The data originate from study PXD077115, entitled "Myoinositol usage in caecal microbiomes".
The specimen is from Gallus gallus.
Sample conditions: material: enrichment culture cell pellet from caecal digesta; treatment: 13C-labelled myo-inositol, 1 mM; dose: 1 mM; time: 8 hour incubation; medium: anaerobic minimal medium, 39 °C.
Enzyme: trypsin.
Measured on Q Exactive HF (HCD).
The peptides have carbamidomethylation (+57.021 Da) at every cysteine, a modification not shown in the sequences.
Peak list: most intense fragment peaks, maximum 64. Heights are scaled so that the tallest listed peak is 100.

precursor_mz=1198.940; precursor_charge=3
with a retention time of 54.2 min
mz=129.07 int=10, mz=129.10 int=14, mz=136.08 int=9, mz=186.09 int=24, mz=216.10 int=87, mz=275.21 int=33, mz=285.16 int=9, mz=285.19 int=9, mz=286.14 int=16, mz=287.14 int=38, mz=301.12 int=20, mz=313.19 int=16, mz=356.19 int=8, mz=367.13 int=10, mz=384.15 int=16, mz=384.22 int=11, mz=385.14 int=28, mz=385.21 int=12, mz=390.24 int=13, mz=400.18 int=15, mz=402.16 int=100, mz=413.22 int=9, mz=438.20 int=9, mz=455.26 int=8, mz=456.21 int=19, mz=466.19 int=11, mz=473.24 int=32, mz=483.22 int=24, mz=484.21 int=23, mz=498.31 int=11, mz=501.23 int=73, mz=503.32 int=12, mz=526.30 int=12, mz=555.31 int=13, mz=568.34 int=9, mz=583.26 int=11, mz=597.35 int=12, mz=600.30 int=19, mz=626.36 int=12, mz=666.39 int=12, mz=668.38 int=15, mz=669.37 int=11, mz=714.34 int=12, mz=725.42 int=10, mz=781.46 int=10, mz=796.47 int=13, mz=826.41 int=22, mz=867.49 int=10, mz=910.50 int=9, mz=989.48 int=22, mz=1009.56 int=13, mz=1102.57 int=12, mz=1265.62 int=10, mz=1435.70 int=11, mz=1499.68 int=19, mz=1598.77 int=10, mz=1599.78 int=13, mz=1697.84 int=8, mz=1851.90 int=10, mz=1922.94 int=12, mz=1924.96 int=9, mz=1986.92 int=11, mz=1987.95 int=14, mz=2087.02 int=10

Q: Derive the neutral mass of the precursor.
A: The calculation (m/z − 1.00728) × 3 returns 3593.798 Da.

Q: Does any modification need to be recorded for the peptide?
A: Yes. On the peptide: oxidation on M21 and oxidation on M25.

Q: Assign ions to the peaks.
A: [(129.07, "int(AG)"), (129.10, "y1-H2O"), (136.08, "Y immonium"), (186.09, "int(NA)"), (216.10, "b2"), (275.21, "y2"), (285.16, "int(GGVA)"), (286.14, "int(ADV)"), (287.14, "b3"), (301.12, "int(NAD)"), (313.19, "int(VVGG)"), (384.15, "b4-H2O"), (385.14, "b4-NH3"), (390.24, "y3"), (400.18, "int(NADV)"), (402.16, "b4"), (473.24, "a5"), (483.22, "b5-H2O"), (484.21, "b5-NH3"), (501.23, "b5"), (503.32, "y4"), (583.26, "b6-NH3"), (600.30, "b6"), (666.39, "y5"), (714.34, "b8"), (826.41, "y6"), (989.48, "y7"), (1102.57, "y8"), (1265.62, "y9"), (1435.70, "y11-CH4SO"), (1499.68, "y11"), (1598.77, "y12"), (1599.78, "y12 isotope"), (1697.84, "y13"), (1851.90, "y15-CH4SO"), (1922.94, "y16-CH4SO"), (1986.92, "y16")]

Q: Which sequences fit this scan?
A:
- TNADVVGGVAAGIAALEVAAM[+15.9949]VVSM[+15.9949]YLYCYLDKK [0.99]

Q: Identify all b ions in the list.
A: b2, b3, b4, b5, b6 and b8.

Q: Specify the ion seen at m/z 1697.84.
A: The ion at m/z 1697.84 is y13, corresponding to the last 13 residues (VVSMYLYCYLDKK), charge 1+.

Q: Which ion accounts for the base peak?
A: The peak at m/z 402.16 is the ion b4, which here means the first 4 residues (TNAD), charge 1+.

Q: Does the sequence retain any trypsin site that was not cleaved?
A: 1 skipped, after K33.